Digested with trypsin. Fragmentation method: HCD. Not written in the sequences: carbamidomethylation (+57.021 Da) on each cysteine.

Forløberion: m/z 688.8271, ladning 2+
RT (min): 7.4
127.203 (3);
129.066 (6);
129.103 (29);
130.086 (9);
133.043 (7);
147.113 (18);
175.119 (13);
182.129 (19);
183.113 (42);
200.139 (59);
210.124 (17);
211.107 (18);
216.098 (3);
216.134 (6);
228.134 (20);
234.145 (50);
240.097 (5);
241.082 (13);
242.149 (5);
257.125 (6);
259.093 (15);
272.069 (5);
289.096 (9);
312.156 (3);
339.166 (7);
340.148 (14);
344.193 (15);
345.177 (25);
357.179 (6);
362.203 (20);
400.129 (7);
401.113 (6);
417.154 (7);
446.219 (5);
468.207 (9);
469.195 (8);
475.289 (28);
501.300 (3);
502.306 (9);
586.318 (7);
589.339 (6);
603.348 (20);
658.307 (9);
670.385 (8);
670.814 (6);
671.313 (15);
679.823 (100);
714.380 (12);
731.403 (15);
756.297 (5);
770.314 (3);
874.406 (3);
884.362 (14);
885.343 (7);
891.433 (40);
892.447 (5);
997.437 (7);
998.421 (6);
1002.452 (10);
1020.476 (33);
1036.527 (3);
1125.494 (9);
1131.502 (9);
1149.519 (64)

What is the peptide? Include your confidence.
QVEECQQLQSK (very strong)

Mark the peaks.
  129.103 y1-H2O
  130.086 y1-NH3
  133.043 immonium C(cam)
  147.113 y1
  200.139 a2
  210.124 b2-H2O
  211.107 b2-NH3
  216.098 internal-QS
  216.134 y2-H2O
  228.134 b2
  234.145 y2
  241.082 internal-EE-H2O
  242.149 internal-QL
  257.125 internal-QQ
  259.093 internal-EE
  289.096 internal-CQ
  339.166 b3-H2O
  340.148 b3-NH3
  344.193 y3-H2O
  345.177 y3-NH3
  357.179 b3
  362.203 y3
  417.154 internal-CQQ
  446.219 y7²⁺
  468.207 b4-H2O
  469.195 b4-NH3
  475.289 y4
  586.318 y5-NH3
  603.348 y5
  679.823 precursor-H2O²⁺
  714.380 y6-NH3
  731.403 y6
  756.297 b6-H2O
  874.406 y7-NH3
  884.362 b7-H2O
  885.343 b7-NH3
  891.433 y7
  997.437 b8-H2O
  998.421 b8-NH3
  1020.476 y8
  1125.494 b9-H2O
  1131.502 y9-H2O
  1149.519 y9